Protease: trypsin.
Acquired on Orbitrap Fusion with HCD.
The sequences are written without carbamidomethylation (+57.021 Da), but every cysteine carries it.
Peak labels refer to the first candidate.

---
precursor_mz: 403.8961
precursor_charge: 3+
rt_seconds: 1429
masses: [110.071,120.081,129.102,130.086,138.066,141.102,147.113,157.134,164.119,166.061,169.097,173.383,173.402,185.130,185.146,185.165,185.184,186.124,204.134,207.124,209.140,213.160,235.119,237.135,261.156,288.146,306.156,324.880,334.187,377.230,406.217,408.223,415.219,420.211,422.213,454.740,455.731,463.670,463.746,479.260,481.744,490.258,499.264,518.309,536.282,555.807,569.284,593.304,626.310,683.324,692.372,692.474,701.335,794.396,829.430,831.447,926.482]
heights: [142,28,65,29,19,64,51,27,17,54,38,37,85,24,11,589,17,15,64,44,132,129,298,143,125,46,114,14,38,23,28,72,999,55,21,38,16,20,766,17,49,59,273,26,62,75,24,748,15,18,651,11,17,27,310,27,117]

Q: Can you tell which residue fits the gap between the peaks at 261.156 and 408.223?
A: The residue mass of phenylalanine (F) is 147.068, which matches the gap of 147.067.

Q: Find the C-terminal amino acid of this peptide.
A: Lysine (K).

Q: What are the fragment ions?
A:
H immonium: 110.071
F immonium: 120.081
y(1)-H2O: 129.102
y(1)-NH3: 130.086
internal AP-CO: 141.102
y(1): 147.113
internal IA-CO: 157.134
internal AP: 169.097
internal IA: 185.130
a(2): 185.165
y(2)-H2O: 186.124
y(2): 204.134
internal PH-CO: 207.124
internal HV-CO: 209.140
b(2): 213.160
internal PH: 235.119
internal HV: 237.135
y(3): 261.156
internal APH: 306.156
internal PHV: 334.187
y(4): 408.223
y(9)^2: 415.219
y(10)^2: 463.746
y(5): 479.260
y(11)^2: 499.264
b(5): 518.309
y(6): 536.282
y(12)^2: 555.807
y(7): 593.304
y(8): 692.372
y(9): 829.430
y(10): 926.482

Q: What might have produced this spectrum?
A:
#1 VIAPHVGGAFGGK [0.99]

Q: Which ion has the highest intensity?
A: The signal at m/z 415.219 is annotated y(9)^2: the last 9 residues (HVGGAFGGK), charge 2+.

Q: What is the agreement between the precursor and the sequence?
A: The computed m/z is 403.8961; the error is therefore -0.1 ppm.

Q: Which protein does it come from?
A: Carbon monoxide dehydrogenase large chain (cutL4, A0A0D8FQ56), residues 235 to 247.

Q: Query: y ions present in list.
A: y1, y2, y3, y4, y5, y6, y7, y8, y9, y10, y11 and y12.